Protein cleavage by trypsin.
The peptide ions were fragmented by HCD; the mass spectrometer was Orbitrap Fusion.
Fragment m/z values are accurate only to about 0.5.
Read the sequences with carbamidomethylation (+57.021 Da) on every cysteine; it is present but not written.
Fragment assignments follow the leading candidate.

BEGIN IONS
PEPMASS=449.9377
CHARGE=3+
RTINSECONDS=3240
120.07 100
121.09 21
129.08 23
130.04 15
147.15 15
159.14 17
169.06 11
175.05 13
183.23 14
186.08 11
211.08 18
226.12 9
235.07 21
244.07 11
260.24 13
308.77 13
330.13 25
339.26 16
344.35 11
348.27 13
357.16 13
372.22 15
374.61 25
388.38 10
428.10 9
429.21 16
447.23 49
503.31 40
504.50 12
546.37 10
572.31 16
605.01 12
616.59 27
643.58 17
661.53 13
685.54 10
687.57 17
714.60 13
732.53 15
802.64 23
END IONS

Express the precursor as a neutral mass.
Result 1346.791 Da; calc: (m/z − 1.00728) × 3.

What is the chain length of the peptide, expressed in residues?
Residue count: 12.

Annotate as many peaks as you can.
147.15 is y1, 260.24 is y2, 388.38 is y3, 503.31 is y4, 616.59 is y5, 308.77 is y5 2+, 687.57 is y6, 344.35 is y6 2+, 802.64 is y7, 372.22 is y10 3+, 235.07 is b2, 348.27 is b3, 175.05 is b3 2+, 447.23 is b4, 546.37 is b5, 661.53 is b6, 732.53 is b7, 504.50 is y4 13C

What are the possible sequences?
* HPLVVDALDKLK (prob. 99%)

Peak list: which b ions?
b2, b3, b4, b5, b6 and b7.

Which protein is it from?
Tetratricopeptide TPR_2 repeat protein (TK0001_2633, A0A2N9APG1), residues 252 to 263 (shared; other genes: 2).